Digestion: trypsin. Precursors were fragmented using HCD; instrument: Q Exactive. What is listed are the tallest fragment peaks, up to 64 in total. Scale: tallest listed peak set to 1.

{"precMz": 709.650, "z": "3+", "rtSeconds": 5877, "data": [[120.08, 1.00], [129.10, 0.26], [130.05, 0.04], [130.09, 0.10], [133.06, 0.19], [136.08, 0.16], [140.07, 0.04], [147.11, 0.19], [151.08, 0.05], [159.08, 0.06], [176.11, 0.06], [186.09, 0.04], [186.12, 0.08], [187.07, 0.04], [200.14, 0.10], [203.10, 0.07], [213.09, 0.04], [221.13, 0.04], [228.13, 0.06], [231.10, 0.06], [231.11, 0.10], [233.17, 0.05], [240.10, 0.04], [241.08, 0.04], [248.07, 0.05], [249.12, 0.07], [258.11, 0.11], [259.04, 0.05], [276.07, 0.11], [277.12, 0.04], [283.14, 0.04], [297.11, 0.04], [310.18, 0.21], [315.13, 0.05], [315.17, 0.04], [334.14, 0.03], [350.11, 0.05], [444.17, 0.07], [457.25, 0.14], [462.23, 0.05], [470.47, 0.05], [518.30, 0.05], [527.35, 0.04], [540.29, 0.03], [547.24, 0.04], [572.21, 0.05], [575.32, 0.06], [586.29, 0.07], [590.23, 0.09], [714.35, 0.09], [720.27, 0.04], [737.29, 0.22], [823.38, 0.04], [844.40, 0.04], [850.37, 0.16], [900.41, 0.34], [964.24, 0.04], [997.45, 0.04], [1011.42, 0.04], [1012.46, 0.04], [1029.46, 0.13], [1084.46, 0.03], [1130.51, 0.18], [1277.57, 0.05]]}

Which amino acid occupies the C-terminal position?
Lysine (K).

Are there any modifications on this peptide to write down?
Yes. Present: carbamidomethylation on C2.

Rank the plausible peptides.
DC[Carbamidomethyl]GKEFIFTEGEQEFYK
Conf.: 99%

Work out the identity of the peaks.
mz,ion
120.08,imm(F)
129.10,y1-H2O
130.09,y1-NH3
136.08,imm(Y)
147.11,y1
159.08,EG-CO internal
186.12,GK internal
187.07,EG internal
221.13,FT-CO internal
231.10,b4^2+
231.11,FT-H2O internal
240.10,EQ-H2O internal
248.07,a2
249.12,FT internal
258.11,EQ internal
276.07,b2
277.12,EF internal
310.18,y2
315.13,GEQ internal
315.17,GKE internal
444.17,EGEQ internal
457.25,y3
462.23,GKEF internal
518.30,KEFI internal
572.21,b5-H2O
586.29,y4
590.23,b5
714.35,y5
720.27,b6-NH3
737.29,b6
850.37,b7
900.41,y7
997.45,b8
1029.46,y8
1130.51,y9
1277.57,y10

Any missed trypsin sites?
1 (after K4).

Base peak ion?
For m/z 120.08, the assignment is imm(F): the immonium ion of phenylalanine.

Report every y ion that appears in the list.
y1, y2, y3, y4, y5, y7, y8, y9 and y10.